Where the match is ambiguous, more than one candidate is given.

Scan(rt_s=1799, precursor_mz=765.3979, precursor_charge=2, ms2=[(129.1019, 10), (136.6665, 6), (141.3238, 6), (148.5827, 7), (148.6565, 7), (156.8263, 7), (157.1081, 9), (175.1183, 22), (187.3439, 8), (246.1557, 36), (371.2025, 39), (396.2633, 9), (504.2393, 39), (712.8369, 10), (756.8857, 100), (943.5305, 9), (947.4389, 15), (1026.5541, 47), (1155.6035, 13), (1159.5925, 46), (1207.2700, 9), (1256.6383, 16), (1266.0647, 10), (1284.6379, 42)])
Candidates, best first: {"RVDVITINDEEAR": "99%"}
Molecular formula: C63H108N20O24
Precursor mass error: -2.1 ppm
Share of listed intensity explained: 81%
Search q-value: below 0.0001
Precursor neutral mass: 1528.781 Da
Labelled peaks: y1-H2O = 157.11; y1 = 175.12; y2 = 246.16; b3 = 371.20; y4 = 504.24; precursor-NH3^2 = 756.89; y8 = 947.44; b9 = 1026.55; b10 = 1155.60; y10 = 1159.59; a11 = 1256.64; b11 = 1284.64

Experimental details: Organism of origin: Flavobacterium johnsoniae UW101. Recorded for this sample: strain: UW101; extract: SDS-PAGE gel bands, trypsin digest. Enzyme: trypsin. The instrument in this experiment was Orbitrap Fusion Lumos.